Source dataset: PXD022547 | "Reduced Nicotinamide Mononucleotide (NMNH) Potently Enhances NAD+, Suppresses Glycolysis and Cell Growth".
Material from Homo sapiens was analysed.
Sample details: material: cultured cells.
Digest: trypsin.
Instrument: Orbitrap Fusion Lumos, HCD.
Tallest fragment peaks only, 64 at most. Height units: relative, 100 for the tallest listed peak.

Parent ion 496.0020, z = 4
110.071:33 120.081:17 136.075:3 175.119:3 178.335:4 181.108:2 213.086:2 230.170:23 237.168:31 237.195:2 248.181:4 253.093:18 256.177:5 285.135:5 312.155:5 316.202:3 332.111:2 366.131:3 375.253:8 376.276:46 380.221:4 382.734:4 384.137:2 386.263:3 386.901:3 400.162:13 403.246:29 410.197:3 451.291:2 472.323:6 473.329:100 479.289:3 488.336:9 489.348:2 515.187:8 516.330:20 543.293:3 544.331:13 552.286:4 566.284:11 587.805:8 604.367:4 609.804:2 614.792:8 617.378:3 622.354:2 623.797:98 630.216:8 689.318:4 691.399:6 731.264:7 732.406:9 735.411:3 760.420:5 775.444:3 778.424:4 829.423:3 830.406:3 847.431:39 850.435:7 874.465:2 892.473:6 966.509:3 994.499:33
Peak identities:
mz,ion
473.329,y2
623.797,b10(2+)
376.276,y1
847.431,b7
110.071,H immonium
994.499,b8
237.168,y2(2+)
403.246,b3
230.170,tag ion
516.330,b4
253.093,int(HD)
120.081,b2-NH3(2+)
400.162,int(DFH)
566.284,b9(2+)
488.336,a4
732.406,b6
375.253,a3
614.792,b10-H2O(2+)
515.187,int(DDFH)
850.435,y5
256.177,b2
285.135,int(FH)
689.318,b11(2+)
604.367,y3
617.378,b5
966.509,a8
735.411,y4
829.423,b7-H2O
830.406,b7-NH3
384.137,int(HDM)
332.111,int(TDD)
Plausible peptides:
1) RVFITDDFHDMMPK[TMT6plex], probability 0.99
Chemical formula: C86[13C]4H138N21[15N]O24S2
Bond coverage: 12 of 13
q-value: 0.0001
Protein match: Endoplasmin (HSP90B1, P14625)
Position in protein: 415-428
Order not fixed by the main ion series: R1-V2